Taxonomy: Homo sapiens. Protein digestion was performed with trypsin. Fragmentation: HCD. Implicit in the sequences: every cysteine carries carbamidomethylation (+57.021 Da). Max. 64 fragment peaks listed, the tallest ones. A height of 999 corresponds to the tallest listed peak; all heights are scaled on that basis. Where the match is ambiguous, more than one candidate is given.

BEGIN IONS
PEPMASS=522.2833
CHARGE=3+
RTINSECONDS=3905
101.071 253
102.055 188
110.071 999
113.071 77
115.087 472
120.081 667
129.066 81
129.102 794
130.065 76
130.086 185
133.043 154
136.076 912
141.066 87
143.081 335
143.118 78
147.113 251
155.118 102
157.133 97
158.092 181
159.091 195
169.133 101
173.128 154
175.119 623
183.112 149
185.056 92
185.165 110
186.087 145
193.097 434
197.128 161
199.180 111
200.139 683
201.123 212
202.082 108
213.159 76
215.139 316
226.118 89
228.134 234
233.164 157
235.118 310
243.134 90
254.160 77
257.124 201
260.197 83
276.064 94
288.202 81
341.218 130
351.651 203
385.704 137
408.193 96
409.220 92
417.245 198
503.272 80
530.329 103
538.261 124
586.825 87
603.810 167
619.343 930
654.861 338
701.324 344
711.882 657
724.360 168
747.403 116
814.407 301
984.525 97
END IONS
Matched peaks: y(1) +R (175.119); y(3) +LE (417.245); y(4) +I (530.329); y(8) (984.525); y(10)++ +PR (619.343); y(11)++ +A (654.861); y(12)++ +N (711.882); y(13)++ +A (747.403); b(2) +AA (143.081); b(3) +N (257.124); y(1)-NH3 (158.092); a(2) (115.087); imm(E) (102.055); imm(W) (159.091)
Proposed peptides: {"AANAPRPGNWILER": "99%"}
Chemical formula: C69H109N23O19; Theoretical neutral mass: 1563.8270 Da; Precursor mass error: +0.7 ppm; Cleavages seen: 8 of 13; Precursor neutral mass: 1563.828 Da